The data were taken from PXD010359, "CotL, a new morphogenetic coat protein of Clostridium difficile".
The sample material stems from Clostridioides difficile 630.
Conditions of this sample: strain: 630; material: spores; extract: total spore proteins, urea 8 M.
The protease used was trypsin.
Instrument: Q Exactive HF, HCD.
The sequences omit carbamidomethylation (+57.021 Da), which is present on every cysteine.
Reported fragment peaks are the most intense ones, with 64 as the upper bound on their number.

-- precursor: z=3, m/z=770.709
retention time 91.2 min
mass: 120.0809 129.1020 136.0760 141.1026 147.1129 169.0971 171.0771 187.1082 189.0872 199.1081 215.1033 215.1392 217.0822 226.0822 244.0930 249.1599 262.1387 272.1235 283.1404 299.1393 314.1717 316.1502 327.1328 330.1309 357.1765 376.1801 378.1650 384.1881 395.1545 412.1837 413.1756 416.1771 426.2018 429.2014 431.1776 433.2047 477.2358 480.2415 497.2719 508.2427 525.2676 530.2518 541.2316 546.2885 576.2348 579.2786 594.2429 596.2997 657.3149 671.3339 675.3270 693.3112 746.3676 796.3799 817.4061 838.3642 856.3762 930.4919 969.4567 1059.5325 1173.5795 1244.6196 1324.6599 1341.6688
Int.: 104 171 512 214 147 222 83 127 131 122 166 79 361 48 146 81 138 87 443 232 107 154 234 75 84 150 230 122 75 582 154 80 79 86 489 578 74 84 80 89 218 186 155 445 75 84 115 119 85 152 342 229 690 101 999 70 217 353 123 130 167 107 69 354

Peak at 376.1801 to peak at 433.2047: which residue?
A residue mass of 57.0215, that of glycine (G), matches the observed gap of 57.0246.

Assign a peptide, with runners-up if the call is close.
{"TDVDVYYIPANELAAELGNDK": "99%"}

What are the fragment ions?
817.4061 (y(8)); 746.3676 (y(7)); 412.1837 (internal-PANE); 433.2047 (y(4)); 136.0760 (imm(Y)); 431.1776 (b(4)); 546.2885 (y(5)); 283.1404 (internal-PAN); 217.0822 (b(2)); 1341.6688 (y(13)); 930.4919 (y(9)); 675.3270 (y(6)); 327.1328 (internal-YY); 299.1393 (internal-YY-CO); 378.1650 (internal-DVY); 693.3112 (b(6)); 169.0971 (internal-PA); 525.2676 (internal-PANEL); 856.3762 (b(7)); 141.1026 (internal-PA-CO); 530.2518 (b(5)); 129.1020 (y(1)-H2O); 1173.5795 (y(11)); 215.1033 (internal-DV); 541.2316 (internal-DVYY); 316.1502 (b(3)); 671.3339 (y(13)++); 376.1801 (y(3)); 147.1129 (y(1)); 244.0930 (internal-NE); 262.1387 (y(2)); 189.0872 (a(2)); 1059.5325 (y(10)); 187.1082 (internal-DV-CO); 969.4567 (b(8)); 314.1717 (internal-VDV); 1244.6196 (y(12)); 272.1235 (internal-AAE); 429.2014 (internal-DVDV); 657.3149 (y(6)-H2O); 357.1765 (internal-NEL); 416.1771 (y(4)-NH3); 426.2018 (internal-VYY); 330.1309 (internal-DVD); 477.2358 (internal-VDVY); 838.3642 (b(7)-H2O); 226.0822 (internal-NE-H2O)